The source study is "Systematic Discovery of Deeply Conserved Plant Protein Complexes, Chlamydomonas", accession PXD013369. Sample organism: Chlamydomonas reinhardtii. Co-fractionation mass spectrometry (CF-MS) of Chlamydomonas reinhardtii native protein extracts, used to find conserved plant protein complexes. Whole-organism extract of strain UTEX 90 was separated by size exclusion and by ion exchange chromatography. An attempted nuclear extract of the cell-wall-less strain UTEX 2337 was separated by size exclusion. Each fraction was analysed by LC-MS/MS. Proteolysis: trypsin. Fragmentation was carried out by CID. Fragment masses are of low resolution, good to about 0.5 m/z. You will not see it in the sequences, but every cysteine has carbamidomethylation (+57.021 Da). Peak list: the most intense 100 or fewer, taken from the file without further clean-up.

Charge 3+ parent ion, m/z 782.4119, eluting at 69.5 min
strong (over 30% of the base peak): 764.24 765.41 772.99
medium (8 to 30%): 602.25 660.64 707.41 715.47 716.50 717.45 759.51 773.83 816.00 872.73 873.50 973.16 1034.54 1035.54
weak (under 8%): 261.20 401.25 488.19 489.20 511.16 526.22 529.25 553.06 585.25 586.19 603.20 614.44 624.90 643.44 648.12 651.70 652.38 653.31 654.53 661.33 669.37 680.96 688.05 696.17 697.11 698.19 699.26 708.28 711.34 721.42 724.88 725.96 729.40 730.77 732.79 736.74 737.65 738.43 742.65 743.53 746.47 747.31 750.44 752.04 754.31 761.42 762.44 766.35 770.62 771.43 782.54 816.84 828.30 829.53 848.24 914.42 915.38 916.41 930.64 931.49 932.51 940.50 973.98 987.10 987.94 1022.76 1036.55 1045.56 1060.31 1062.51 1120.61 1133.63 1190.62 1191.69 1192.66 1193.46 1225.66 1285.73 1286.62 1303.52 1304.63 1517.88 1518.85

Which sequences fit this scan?
* LGLALNFSVFYYEILNSPER (prob. 0.99)

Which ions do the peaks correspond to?
401.25 y3, 488.19 y4, 489.20 y4 iso1, 602.25 y5, 603.20 y5 iso1, 711.34 b7-H2O, 715.47 y6, 729.40 b7, 759.51 b13^2, 765.41 y12^2, 816.00 b14^2, 828.30 y7, 872.73 b15^2, 915.38 b9, 973.16 b17^2, 1034.54 a10, 1062.51 b10, 1120.61 y9, 1225.66 b11, 1517.88 b13

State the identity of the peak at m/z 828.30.
m/z: 828.30 | Ion: y7 | Description: the last 7 residues (ILNSPER), charge 1+

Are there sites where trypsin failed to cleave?
Zero.

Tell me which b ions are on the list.
b7, b9, b10, b11, b13, b14, b15 and b17.

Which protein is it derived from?
14-3-3-like protein (P52908), residues 174 to 193.